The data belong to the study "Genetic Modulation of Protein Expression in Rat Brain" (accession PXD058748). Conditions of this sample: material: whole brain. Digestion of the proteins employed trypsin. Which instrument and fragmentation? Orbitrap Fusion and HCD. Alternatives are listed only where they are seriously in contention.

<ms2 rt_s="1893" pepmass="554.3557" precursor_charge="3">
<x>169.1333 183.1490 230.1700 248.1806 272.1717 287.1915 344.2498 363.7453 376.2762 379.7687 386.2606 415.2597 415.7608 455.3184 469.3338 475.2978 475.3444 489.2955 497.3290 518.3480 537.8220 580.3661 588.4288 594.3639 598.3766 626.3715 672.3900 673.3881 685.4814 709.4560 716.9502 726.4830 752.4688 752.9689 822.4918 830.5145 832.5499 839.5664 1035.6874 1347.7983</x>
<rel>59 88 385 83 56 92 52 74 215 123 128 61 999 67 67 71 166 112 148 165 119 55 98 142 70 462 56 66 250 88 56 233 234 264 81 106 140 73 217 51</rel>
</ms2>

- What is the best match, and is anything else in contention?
  - (+229.16)-GPLEPVLPK(+229.16)PR - 0.99

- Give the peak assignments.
  230.1700 (whole tag) | 272.1717 (y2) | 287.1915 (b1) | 363.7453 (y4++) | 469.3338 (a3) | 497.3290 (b3) | 518.3480 (y7++) | 598.3766 (a4) | 626.3715 (b4) | 709.4560 (y4-NH3) | 726.4830 (y4) | 822.4918 (b6) | 839.5664 (y5) | 1035.6874 (y7)
Probably co-isolated: (+229.16)-K(+229.16)QDFPLVK(+229.16), 3+, precursor 554.69. Ions: 376.2762 (y1) | 475.3444 (y2) | 588.4288 (y3) | 685.4814 (y4) | 830.5145 (b3) | 832.5499 (y5)